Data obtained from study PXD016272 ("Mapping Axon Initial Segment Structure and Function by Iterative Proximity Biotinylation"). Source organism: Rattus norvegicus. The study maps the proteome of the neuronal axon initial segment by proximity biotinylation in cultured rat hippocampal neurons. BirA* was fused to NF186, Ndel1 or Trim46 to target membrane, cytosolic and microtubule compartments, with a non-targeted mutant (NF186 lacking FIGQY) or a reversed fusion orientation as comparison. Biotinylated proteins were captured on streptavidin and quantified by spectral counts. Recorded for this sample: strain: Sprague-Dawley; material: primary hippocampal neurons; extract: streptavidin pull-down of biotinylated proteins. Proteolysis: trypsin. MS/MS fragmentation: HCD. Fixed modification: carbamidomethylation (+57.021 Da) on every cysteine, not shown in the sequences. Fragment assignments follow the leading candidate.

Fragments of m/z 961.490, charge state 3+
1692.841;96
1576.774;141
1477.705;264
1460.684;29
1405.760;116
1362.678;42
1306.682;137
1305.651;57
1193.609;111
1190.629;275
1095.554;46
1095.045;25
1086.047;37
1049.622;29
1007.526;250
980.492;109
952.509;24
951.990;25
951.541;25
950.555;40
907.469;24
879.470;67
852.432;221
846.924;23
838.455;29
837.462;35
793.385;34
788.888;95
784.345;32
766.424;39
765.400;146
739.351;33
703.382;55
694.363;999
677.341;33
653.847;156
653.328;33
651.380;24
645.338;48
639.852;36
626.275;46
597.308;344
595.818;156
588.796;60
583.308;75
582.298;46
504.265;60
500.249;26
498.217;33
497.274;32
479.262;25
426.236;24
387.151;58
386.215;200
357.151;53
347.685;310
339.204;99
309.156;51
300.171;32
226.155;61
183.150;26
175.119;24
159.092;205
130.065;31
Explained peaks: 694.363 is y6, 597.308 is y5, 347.685 is y6++, 1190.629 is y11, 1477.705 is y14, 1007.526 is b10, 852.432 is y8, 159.092 is immonium W, 386.215 is y3, 595.818 is y11++, 653.847 is b12++, 765.400 is y7, 1576.774 is y15, 1306.682 is b12, 1405.760 is b13, 1193.609 is b11, 980.492 is y9, 339.204 is int. PLQ, 1692.841 is b16, 788.888 is y15++, 879.470 is b9, 226.155 is int. PK, 588.796 is b11-NH3++, 504.265 is b10++, 387.151 is int. VN(deam)GD, 1305.651 is y12, 703.382 is b13++, 357.151 is b4, 309.156 is int. PPN, 645.338 is b12-NH3++, 1095.554 is b21++ isotope, 582.298 is b6, 1362.678 is y13, 1086.047 is b21-H2O++, 739.351 is y14++, 653.328 is y12++, 677.341 is y6-NH3, 300.171 is int. WL, 497.274 is int. PLQSA, 1460.684 is y14-NH3, 1095.045 is b21++, 951.990 is b18++, 426.236 is int. PTVQ, 175.119 is y1, 651.380 is int. PKPTVQ, 846.924 is b16++
First choice: ANGNPKPTVQWLVN(deam)GDPLQSAPPNPNR [0.99]
Modified residues: deamidation on N14; Matched intensity: 90%; Bond coverage: 17 of 26; From protein: Neurofascin (Nfasc, P97685); Taxon: Rattus norvegicus; Precursor neutral mass: 2881.448 Da